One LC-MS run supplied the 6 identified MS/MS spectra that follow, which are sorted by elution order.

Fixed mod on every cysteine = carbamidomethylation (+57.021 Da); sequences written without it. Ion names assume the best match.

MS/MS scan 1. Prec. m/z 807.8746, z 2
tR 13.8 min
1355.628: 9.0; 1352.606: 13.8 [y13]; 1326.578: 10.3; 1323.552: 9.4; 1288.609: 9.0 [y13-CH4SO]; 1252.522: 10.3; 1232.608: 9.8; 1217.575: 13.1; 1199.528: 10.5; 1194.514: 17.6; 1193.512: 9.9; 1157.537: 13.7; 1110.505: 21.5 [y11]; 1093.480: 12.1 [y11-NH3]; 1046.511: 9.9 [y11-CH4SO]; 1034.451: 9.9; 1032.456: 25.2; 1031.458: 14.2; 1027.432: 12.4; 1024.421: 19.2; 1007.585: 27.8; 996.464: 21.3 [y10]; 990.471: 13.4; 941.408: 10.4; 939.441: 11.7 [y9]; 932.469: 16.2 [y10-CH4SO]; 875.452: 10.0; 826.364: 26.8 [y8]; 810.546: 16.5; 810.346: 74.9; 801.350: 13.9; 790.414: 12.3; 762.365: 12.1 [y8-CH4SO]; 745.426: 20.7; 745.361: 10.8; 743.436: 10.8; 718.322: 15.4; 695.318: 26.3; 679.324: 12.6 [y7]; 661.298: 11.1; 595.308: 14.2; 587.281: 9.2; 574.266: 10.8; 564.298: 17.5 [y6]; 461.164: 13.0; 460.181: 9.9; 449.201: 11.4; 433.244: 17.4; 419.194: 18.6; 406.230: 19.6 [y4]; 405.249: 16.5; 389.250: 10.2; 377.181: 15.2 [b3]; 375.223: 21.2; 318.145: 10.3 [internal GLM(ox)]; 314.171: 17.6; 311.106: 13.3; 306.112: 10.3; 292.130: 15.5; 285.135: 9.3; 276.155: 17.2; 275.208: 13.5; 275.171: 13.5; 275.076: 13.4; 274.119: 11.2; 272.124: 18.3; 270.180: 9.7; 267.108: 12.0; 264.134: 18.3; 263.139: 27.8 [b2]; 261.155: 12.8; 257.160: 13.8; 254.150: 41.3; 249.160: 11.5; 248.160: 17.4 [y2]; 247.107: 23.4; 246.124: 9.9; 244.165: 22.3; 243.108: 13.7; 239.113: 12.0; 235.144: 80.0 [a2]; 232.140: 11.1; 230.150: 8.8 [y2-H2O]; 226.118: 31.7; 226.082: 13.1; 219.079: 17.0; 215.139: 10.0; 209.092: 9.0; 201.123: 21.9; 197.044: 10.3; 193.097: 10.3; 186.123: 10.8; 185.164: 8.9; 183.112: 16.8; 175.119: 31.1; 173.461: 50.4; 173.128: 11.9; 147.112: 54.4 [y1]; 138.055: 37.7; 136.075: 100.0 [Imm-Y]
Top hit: YVNQNGLM(ox)DGTSATK
Confidence in the match: almost certain, 99%
Next best: none

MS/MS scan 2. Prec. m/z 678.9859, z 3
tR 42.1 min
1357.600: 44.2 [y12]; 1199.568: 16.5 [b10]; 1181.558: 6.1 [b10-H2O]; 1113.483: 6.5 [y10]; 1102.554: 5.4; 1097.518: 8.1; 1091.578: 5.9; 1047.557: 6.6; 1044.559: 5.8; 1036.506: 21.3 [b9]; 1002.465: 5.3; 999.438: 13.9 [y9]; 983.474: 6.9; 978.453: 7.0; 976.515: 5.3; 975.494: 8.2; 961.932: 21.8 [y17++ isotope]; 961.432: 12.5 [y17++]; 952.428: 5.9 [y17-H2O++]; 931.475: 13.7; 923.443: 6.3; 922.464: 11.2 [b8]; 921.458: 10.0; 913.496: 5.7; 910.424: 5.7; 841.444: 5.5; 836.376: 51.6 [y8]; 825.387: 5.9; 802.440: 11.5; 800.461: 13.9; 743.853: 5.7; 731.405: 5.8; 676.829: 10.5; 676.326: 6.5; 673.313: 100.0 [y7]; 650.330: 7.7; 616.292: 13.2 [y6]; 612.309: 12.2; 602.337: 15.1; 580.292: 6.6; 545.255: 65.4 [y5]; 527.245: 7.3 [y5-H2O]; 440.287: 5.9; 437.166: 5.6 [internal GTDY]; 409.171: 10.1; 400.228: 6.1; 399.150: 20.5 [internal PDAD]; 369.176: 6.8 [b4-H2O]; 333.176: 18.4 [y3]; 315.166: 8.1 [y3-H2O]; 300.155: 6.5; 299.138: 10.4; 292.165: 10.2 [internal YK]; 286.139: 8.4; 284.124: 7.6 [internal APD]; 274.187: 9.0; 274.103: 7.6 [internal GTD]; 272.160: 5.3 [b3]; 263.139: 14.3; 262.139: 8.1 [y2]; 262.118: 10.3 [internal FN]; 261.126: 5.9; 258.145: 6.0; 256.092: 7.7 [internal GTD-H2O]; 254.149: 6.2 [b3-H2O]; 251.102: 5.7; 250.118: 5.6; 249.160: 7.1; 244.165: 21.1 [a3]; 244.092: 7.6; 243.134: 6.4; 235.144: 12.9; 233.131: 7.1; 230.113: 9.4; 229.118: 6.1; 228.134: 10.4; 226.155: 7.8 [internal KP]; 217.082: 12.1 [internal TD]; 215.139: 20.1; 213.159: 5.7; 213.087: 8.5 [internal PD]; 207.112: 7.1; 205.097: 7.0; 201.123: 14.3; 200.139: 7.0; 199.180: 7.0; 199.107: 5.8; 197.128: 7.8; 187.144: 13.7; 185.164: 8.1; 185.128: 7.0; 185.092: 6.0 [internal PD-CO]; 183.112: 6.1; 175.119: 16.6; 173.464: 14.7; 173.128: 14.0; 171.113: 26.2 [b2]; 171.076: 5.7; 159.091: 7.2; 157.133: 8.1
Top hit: LGTDYKPFNYYGAPDADK
Confidence in the match: almost certain, 99%
Next best: none

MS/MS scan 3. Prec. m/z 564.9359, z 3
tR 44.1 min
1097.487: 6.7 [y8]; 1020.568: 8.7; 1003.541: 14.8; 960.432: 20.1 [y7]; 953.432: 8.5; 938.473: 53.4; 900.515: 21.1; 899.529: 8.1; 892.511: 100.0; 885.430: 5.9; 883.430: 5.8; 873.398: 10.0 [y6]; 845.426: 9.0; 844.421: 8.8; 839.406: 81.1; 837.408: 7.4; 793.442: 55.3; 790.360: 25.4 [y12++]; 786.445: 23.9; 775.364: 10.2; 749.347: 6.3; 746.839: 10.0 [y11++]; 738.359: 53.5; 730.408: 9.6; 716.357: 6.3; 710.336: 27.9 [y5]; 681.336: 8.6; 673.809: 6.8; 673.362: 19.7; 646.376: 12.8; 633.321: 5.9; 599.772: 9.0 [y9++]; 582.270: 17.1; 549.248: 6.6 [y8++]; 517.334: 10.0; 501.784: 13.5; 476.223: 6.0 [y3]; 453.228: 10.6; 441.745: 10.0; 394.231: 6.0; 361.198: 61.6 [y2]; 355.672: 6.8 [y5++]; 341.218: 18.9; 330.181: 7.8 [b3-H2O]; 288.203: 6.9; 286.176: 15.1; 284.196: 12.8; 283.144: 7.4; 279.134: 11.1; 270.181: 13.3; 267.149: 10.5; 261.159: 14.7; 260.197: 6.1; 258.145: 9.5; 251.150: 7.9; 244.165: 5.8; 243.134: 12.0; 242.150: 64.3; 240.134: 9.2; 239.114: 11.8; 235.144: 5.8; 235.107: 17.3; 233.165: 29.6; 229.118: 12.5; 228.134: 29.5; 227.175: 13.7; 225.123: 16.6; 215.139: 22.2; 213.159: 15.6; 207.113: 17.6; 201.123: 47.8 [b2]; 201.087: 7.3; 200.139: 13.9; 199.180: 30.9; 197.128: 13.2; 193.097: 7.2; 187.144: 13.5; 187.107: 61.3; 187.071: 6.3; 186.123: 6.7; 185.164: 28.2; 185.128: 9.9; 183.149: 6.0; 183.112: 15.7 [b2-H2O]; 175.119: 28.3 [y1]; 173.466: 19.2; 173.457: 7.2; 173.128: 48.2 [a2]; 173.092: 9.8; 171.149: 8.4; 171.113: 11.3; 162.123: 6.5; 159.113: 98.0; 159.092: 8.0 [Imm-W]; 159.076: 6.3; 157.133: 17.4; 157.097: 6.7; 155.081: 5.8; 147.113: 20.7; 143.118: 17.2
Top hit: LSFFTHSYPHDWR
Confidence in the match: almost certain, 99%
Next best: none

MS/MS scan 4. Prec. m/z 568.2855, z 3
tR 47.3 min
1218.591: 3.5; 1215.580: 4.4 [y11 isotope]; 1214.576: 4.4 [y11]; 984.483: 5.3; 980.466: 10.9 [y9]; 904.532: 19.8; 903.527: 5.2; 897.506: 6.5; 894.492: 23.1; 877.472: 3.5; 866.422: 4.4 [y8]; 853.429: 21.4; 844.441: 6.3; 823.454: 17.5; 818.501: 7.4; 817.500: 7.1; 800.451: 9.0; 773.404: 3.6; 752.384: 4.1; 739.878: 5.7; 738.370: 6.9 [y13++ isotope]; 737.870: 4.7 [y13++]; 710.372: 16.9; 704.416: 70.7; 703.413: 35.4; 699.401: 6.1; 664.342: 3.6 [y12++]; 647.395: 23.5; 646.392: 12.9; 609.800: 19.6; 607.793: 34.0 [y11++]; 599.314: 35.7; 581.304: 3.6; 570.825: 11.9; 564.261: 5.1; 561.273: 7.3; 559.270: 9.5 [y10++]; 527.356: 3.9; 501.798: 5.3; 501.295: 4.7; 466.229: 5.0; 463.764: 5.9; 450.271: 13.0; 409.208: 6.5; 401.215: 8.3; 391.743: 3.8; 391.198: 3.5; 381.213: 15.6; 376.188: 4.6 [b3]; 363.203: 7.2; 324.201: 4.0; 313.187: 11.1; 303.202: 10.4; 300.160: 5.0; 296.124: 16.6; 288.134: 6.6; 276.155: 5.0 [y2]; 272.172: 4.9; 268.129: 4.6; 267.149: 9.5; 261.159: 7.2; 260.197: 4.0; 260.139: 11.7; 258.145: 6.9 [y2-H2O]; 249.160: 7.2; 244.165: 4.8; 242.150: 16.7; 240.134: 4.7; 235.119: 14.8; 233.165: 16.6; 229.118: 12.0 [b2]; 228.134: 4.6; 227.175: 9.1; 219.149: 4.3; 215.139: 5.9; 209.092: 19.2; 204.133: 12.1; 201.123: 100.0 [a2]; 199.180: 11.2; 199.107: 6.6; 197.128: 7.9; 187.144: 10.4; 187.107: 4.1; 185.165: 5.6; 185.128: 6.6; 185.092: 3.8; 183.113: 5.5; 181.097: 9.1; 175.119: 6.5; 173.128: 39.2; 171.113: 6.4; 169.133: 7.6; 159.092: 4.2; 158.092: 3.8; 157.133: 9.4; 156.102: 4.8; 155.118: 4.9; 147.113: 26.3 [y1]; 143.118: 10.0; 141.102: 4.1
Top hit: DIFLPHNGDAYALEK
Confidence in the match: almost certain, 99%
Next best: none
Further peaks fit a co-eluting peptide: AGIALTDTFVK (2+, m/z 568.32): 242.150 -> b3; 313.187 -> b4; 710.372 -> y6; 823.454 -> y7; 894.492 -> y8

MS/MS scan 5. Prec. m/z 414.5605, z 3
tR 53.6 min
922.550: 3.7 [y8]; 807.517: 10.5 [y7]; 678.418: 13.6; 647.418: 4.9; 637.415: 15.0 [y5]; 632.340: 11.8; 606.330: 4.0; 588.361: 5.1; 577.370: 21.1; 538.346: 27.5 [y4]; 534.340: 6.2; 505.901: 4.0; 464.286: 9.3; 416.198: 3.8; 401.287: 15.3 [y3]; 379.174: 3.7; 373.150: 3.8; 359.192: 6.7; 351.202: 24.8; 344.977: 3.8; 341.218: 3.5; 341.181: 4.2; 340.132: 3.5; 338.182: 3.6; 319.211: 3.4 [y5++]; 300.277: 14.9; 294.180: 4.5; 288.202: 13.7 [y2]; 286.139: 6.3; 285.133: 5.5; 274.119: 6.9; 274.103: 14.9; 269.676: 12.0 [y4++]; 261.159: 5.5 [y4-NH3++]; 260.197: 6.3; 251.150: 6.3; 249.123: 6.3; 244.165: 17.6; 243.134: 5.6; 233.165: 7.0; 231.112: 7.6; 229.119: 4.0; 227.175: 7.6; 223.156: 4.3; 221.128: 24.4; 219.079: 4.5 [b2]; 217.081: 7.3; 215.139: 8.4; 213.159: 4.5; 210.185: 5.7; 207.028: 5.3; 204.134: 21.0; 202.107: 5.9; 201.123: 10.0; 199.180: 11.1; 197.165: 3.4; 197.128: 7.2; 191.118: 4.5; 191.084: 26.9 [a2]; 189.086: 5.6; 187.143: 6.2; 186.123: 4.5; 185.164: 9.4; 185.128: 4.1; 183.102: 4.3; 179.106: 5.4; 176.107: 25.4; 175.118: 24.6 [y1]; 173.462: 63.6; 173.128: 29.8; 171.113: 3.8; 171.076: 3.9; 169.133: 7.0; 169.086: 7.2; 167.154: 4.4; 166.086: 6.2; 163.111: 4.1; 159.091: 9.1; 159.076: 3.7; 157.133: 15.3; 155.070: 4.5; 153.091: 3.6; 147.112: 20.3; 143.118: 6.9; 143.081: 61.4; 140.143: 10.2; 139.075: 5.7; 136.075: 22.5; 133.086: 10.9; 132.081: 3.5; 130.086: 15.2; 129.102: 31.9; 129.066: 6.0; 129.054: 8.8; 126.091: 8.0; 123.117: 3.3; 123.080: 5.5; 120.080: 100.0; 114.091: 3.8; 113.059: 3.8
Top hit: SMTDGLVHLLR
Confidence in the match: highly likely, 90%
Next best: none

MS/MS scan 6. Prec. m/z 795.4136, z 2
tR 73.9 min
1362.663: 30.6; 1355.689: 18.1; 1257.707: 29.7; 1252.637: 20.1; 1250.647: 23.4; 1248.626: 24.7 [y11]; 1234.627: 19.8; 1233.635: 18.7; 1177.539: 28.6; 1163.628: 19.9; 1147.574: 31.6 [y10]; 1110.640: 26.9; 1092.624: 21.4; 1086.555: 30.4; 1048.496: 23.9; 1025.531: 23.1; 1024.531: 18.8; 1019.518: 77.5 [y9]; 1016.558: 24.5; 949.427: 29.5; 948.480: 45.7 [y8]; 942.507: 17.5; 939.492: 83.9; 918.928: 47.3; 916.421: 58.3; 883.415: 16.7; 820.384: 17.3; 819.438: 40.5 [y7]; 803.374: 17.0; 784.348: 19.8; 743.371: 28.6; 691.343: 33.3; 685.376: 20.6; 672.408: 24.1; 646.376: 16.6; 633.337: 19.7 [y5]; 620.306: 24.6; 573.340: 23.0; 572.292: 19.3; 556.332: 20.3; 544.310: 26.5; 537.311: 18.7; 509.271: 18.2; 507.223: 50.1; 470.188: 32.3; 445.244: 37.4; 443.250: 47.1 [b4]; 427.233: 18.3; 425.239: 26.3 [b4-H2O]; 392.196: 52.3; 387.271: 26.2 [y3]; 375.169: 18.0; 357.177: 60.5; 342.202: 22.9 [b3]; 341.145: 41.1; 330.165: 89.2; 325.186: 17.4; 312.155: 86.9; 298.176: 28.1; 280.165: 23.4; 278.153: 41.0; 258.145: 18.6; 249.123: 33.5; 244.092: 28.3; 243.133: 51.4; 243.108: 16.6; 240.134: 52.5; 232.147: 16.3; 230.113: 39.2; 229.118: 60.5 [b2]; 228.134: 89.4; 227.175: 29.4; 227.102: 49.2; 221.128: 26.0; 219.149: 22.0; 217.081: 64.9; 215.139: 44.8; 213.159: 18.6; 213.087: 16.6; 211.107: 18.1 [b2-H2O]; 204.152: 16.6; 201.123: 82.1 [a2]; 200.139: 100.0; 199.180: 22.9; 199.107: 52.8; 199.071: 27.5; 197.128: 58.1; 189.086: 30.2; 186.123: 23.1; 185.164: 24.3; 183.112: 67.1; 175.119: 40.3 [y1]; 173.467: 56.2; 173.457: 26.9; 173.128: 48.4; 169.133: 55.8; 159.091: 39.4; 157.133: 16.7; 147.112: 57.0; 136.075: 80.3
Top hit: IDLTQAESVMDIVR
Confidence in the match: almost certain, 99%
Next best: none

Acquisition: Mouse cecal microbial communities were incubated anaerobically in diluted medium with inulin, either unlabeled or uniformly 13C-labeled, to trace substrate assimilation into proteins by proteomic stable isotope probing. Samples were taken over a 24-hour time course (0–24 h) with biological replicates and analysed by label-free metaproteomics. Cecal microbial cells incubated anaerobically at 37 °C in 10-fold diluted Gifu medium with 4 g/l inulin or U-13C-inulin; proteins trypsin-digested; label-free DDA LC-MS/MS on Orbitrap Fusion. Protein cleavage by trypsin. Run on Orbitrap Fusion, fragmented with HCD.